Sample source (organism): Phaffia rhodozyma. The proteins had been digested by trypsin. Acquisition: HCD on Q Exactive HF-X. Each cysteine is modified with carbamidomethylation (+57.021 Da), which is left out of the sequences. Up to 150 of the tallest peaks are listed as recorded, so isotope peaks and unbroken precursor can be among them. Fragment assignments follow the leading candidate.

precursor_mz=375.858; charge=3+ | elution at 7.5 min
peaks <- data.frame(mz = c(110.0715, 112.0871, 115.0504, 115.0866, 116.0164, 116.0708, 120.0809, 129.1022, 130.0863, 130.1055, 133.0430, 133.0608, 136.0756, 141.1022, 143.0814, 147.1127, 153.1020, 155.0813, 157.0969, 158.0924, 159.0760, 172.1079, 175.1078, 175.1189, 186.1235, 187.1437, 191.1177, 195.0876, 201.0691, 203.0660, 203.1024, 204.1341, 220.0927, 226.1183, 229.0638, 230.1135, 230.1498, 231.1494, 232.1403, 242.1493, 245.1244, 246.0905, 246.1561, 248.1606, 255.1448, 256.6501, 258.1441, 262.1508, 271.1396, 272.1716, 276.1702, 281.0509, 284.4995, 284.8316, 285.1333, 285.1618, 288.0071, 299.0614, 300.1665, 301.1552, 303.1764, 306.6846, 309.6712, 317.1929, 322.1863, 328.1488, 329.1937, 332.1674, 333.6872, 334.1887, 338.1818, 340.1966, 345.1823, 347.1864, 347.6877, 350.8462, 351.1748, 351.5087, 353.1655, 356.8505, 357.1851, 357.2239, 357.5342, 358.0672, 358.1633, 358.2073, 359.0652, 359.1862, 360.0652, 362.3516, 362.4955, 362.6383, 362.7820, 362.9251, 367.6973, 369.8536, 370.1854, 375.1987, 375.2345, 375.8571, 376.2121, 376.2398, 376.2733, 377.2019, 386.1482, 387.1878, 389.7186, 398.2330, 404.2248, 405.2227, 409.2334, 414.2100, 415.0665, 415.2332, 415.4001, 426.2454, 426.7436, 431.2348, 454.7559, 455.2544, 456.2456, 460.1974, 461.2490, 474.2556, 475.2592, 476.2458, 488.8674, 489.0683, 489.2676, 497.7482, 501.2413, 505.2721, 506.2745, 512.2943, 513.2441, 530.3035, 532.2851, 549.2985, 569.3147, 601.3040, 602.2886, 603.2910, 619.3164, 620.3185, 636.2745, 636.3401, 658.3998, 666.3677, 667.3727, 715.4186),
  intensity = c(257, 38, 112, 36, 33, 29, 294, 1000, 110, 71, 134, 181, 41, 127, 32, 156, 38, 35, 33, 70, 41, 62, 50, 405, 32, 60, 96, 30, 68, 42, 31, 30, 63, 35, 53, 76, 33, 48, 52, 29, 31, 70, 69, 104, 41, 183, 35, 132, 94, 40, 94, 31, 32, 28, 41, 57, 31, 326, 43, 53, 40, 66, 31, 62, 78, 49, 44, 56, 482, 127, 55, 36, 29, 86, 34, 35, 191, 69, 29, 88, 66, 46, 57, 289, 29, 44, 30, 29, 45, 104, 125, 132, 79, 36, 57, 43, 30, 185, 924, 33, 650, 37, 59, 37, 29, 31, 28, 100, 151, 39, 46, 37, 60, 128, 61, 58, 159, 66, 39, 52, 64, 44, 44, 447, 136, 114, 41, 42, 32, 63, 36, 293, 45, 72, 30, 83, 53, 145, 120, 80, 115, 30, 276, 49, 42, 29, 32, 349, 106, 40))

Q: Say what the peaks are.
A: {"333.6872": "y6++", "175.1189": "y1+", "666.3677": "y6+", "110.0715": "H immonium", "256.6501": "y4++", "133.0430": "a1+", "262.1508": "y2+", "334.1887": "y6++ M+1", "569.3147": "y5+", "667.3727": "y6+ M+1", "512.2943": "y4+", "158.0924": "y1-NH3+", "285.1618": "y5++", "338.1818": "internal HIS", "357.2239": "y3-H2O+", "358.2073": "y3-NH3+", "460.1974": "b3+", "369.8536": "precursor-H2O+++", "454.7559": "y7++", "405.2227": "internal PGHI", "112.0871": "R-NH3 immonium", "375.8571": "precursor+++", "245.1244": "y2-NH3+", "370.1854": "precursor-H2O+++ M+1"}

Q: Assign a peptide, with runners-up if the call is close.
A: CGK[GG]PGHISR [99%]

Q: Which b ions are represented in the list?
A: b3.